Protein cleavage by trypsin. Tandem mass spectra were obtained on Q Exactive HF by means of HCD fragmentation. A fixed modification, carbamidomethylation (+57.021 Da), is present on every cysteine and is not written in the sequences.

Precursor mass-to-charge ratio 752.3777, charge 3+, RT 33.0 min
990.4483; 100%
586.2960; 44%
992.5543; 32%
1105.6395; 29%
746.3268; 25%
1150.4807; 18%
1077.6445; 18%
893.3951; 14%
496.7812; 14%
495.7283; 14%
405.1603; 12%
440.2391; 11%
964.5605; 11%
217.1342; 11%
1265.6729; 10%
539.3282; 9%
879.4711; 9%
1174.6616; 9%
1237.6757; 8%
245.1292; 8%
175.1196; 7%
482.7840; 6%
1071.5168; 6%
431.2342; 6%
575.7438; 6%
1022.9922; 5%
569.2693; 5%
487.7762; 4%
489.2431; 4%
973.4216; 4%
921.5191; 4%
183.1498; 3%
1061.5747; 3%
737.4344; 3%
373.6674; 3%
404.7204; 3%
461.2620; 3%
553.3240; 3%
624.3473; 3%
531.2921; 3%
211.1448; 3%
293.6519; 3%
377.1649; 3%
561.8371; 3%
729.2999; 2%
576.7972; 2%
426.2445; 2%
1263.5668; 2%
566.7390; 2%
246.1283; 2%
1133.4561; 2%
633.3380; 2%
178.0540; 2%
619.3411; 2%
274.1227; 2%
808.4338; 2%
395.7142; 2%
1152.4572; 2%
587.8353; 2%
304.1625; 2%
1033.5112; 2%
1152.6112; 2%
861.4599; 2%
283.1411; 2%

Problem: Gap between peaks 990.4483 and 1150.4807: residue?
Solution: Gap of 160.0324 observed, consistent with residue mass 160.0306 for cysteine (C) with carbamidomethylation.

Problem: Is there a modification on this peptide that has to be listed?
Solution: No, none.

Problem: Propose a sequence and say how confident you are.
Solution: LPATRPTPSALCPFCPGQER
Estimated probability: 99%
Alternatives: none in contention

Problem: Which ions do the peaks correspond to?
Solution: 175.1196 -> y1, 183.1498 -> a2, 211.1448 -> b2, 217.1342 -> internal-PF-28, 245.1292 -> internal-PF, 246.1283 -> internal-LC-28, 274.1227 -> internal-LC, 283.1411 -> internal-PGQ, 293.6519 -> y5^2, 304.1625 -> y2, 373.6674 -> y6^2, 405.1603 -> internal-CPF, 426.2445 -> internal-PATR, 461.2620 -> b9^2, 487.7762 -> b10-18^2, 489.2431 -> y4, 495.7283 -> y8^2, 496.7812 -> b10^2, 539.3282 -> b5, 553.3240 -> b11^2, 566.7390 -> y9-18^2, 569.2693 -> y5-17, 575.7438 -> y9^2, 586.2960 -> y5, 624.3473 -> internal-PATRPT, 633.3380 -> b12^2, 729.2999 -> y6-17, 737.4344 -> b7, 746.3268 -> y6, 893.3951 -> y7, 921.5191 -> b9, 964.5605 -> a10, 973.4216 -> y8-17, 990.4483 -> y8, 992.5543 -> b10, 1022.9922 -> y18^2, 1071.5168 -> y19^2, 1077.6445 -> a11, 1105.6395 -> b11, 1133.4561 -> y9-17, 1150.4807 -> y9, 1237.6757 -> a12, 1263.5668 -> y10, 1265.6729 -> b12

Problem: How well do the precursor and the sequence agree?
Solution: The mass error is +5.6 ppm, as the calculated m/z is 752.3735.

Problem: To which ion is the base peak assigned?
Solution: The annotation at m/z 990.4483 is y8, which stands for the last 8 residues (PFCPGQER), charge 1+.

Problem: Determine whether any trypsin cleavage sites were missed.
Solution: There are none.

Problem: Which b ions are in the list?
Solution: b2, b5, b7, b9, b10, b11 and b12.